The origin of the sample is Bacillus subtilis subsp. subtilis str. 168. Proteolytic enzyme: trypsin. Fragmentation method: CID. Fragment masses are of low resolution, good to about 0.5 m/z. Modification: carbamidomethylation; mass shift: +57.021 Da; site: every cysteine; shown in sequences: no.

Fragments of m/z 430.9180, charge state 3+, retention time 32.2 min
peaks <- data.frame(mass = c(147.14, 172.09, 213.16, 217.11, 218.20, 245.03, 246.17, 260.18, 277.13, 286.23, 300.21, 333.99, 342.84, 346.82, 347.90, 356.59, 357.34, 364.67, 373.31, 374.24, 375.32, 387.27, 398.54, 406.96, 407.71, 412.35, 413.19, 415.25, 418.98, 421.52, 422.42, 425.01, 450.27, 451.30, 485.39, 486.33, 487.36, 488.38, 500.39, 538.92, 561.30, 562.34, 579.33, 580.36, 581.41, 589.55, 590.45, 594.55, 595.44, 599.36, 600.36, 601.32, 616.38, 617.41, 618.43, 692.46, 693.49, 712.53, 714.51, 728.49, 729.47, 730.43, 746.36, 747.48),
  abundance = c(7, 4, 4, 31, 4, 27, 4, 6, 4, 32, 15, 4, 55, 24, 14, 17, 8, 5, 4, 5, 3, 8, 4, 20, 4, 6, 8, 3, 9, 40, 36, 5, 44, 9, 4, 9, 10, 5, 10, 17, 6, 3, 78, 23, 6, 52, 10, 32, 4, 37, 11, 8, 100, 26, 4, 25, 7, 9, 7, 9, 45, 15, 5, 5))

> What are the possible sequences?
LTREVLEGFVK (99%)

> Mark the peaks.
147.14 = y1 | 300.21 = b5 2+ | 346.82 = y6 2+ | 356.59 = b6 2+ | 421.52 = b7 2+ | 450.27 = y4 | 451.30 = y4 isotope | 500.39 = b4 | 538.92 = y9 2+ | 579.33 = y5 | 580.36 = y5 isotope | 589.55 = y10 2+ | 599.36 = b5 | 600.36 = b5 isotope | 692.46 = y6 | 693.49 = y6 isotope | 712.53 = b6

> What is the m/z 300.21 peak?
That's b5 2+ at m/z 300.21, in other words the first 5 residues (LTREV), charge 2+.

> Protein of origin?
Uncharacterized HTH-type transcriptional regulator YhcF (yhcF, P54590), residues 88 to 98.